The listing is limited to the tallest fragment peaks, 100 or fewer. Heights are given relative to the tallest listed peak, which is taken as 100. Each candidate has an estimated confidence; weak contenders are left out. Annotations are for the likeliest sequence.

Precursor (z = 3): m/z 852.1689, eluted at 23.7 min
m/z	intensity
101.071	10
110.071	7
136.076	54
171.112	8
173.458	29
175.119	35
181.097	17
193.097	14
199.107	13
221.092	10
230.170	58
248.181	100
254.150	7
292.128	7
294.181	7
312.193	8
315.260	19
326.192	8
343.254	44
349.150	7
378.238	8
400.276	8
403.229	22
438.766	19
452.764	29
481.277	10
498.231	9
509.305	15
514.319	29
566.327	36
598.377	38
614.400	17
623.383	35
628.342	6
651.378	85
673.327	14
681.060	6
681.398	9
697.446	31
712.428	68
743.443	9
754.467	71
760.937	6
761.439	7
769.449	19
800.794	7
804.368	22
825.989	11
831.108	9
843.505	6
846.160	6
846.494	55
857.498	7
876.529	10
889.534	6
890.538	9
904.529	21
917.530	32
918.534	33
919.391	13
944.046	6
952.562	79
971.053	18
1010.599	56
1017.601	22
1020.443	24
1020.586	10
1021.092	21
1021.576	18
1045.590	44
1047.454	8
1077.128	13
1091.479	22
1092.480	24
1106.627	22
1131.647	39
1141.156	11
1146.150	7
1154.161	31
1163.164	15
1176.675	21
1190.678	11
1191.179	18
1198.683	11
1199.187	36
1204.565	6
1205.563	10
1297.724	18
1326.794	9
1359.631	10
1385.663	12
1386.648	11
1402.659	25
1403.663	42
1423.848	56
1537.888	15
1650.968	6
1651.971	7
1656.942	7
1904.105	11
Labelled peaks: no assignments
Interpretation: none found

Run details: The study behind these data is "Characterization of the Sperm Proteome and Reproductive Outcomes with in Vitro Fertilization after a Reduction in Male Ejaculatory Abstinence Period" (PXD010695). The biological source of the sample is Homo sapiens. The study asks why semen from a short ejaculatory abstinence gives better sperm quality and IVF outcomes. Normal men gave a semen sample after 3–7 days of abstinence and a second one after 1–3 hours, and sperm proteomes and protein lysine modifications were compared between the two abstinence periods. Experimental condition: material: sperm from semen; clinical group: normal. The proteins were cleaved with trypsin. Fragmentation: HCD; instrument: Orbitrap Fusion.